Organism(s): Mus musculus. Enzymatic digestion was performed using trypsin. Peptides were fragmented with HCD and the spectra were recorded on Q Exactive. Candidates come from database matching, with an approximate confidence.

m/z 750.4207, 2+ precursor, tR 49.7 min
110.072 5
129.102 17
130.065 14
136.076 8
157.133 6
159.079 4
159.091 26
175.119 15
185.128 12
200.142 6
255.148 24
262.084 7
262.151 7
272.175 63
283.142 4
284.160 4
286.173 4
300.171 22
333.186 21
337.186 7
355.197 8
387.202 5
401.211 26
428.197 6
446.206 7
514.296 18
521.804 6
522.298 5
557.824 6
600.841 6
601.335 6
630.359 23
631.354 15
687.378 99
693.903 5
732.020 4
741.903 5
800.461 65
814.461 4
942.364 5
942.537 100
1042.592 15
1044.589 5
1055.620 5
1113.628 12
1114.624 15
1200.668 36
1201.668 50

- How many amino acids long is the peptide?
  Residues: 13.

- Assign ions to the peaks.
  {"y1": 175.119, "y2": 262.151, "y3": 333.186, "y6": 630.359, "y7": 687.378, "y8": 800.461, "y9": 1042.592, "y9 2+": 521.804, "y10": 1113.628, "y11": 1200.668, "y11 2+": 600.841, "b2": 300.171, "b3": 387.202, "a2": 272.175, "precursor-NH3 2+": 741.903, "internal GPTV": 355.197, "internal SAK(gg)": 401.211, "internal LSAK(gg)": 514.296, "W immonium": 159.091, "y10 13C": 1114.624, "y11 13C": 1201.668}

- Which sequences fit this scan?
  WLSAK(gg)LGPTVASR
Probability: 99%

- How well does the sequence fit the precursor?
  The expected m/z is 750.4201, making the error +0.8 ppm.